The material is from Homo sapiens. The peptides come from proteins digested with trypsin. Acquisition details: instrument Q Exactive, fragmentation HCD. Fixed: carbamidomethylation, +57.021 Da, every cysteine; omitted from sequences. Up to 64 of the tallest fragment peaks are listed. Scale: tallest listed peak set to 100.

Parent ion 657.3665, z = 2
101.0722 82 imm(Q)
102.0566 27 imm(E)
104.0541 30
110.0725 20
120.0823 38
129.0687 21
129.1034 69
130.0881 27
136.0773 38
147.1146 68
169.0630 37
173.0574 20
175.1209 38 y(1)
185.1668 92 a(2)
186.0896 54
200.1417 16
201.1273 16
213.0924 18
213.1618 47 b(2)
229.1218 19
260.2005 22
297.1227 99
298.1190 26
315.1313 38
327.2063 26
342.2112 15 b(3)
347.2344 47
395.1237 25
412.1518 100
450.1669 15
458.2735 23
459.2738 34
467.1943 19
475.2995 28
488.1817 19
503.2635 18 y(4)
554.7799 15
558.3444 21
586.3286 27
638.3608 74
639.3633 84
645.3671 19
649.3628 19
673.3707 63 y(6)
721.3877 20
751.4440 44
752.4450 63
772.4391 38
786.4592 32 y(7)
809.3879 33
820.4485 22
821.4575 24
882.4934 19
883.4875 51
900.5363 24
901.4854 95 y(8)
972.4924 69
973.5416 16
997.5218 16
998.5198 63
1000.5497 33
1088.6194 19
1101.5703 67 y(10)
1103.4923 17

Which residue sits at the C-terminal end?
R = arginine.

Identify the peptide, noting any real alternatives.
LVEADIGIQAER
Assignment confidence: very strong, 99%

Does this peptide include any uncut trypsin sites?
None.

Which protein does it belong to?
Spectrin beta chain, non-erythrocytic 1 (SPTBN1, Q01082), residues 572 to 583.

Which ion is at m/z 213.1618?
m/z 213.1618 = b(2); the first 2 residues (LV), charge 1+.